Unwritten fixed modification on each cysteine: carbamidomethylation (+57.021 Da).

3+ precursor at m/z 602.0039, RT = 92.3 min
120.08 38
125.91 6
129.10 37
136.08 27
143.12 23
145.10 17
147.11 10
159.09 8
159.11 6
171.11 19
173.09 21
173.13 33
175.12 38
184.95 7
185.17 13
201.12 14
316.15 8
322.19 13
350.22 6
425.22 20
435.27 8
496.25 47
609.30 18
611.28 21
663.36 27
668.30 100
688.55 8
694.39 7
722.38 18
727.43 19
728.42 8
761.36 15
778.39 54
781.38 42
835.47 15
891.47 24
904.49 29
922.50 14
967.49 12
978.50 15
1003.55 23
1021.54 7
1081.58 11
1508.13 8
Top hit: GLLKIDSVSIDNNIFR [firm]
Modified residues: none | Molecular formula: C80H134N22O25 | Monoisotopic mass: 1802.9890 Da | Backbone bonds with an ion: 9 of 15 | Order not shown by the fragments: G1-L2, L3-S7
Ions assigned: 120.08 is F immonium, 143.12 is a2, 171.11 is b2, 175.12 is y1, 316.15 is int(IDS), 322.19 is y2, 435.27 is y3, 663.36 is y5, 727.43 is b7, 761.36 is y6-NH3, 778.39 is y6, 891.47 is y7, 978.50 is y8

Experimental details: Protease used: trypsin. Tandem mass spectra were obtained on Q Exactive HF.